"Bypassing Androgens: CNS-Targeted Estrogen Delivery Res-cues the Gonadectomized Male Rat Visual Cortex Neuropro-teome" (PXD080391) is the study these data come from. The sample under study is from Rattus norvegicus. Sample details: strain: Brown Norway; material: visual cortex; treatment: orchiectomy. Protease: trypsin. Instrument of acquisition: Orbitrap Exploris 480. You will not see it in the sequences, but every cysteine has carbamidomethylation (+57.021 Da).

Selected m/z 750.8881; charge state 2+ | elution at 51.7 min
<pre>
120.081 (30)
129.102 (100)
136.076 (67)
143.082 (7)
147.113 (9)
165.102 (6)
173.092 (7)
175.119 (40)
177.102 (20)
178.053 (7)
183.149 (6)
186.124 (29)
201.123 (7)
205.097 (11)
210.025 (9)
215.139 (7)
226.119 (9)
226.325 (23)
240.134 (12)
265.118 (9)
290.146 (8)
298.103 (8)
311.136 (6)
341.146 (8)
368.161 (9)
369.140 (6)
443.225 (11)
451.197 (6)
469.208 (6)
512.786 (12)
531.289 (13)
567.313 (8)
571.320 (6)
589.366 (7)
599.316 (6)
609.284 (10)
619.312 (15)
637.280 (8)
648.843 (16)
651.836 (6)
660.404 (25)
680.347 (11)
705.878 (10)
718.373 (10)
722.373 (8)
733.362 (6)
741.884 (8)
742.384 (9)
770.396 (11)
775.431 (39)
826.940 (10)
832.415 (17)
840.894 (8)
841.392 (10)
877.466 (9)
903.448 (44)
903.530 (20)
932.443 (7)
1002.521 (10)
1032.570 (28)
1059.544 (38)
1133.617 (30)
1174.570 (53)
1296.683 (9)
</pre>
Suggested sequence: GFYTEKDASTLIR 99%
Modifications: none; Monoisotopic mass: 1499.7620 Da; Bonds covered: 9 of 12; Taxon: Rattus norvegicus; Precursor neutral mass: 1499.762 Da; Residues the ladder does not order: S9-I12
Assignments: 120.081 immonium F, 136.076 immonium Y, 175.119 y1, 177.102 a2, 205.097 b2, 368.161 b3, 451.197 b4-H2O, 469.208 b4, 567.313 y10 2+, 589.366 y5, 648.843 y11 2+, 660.404 y6, 722.373 y12 2+, 741.884 precursor-H2O 2+, 742.384 precursor-H2O 2+ isotope, 775.431 y7, 903.530 y8, 1032.570 y9, 1133.617 y10, 1296.683 y11